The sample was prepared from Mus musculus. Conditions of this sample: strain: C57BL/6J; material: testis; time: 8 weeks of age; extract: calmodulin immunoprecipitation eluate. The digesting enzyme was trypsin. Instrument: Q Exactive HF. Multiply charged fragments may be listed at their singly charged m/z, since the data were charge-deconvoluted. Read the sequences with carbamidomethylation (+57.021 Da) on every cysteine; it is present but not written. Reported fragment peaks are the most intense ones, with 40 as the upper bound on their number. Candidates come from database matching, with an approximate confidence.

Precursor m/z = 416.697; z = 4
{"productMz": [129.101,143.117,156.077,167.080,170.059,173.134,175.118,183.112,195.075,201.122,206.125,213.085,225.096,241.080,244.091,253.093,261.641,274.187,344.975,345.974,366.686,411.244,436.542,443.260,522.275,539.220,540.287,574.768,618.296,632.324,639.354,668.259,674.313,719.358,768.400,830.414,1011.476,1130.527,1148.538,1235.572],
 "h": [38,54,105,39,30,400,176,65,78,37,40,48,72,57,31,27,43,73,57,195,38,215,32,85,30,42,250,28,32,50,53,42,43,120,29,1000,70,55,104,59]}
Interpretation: EEVASHDQEVEHVR
Confidence: 0.99
PTMs: none; Explained intensity: 33%; Cleavages seen: 9 of 13; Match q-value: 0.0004; Taxon: Mus musculus
Labelled peaks:
y1 175.118
y3++ 206.125
b2-H2O 241.080
y4-H2O++ 261.641
y2 274.187
y3 411.244
y4-H2O 522.275
y4 540.287
y9++ 574.768
y10++ 618.296
y5 639.354
y6 768.400
y8 1011.476
y9-H2O 1130.527
y9 1148.538
y10 1235.572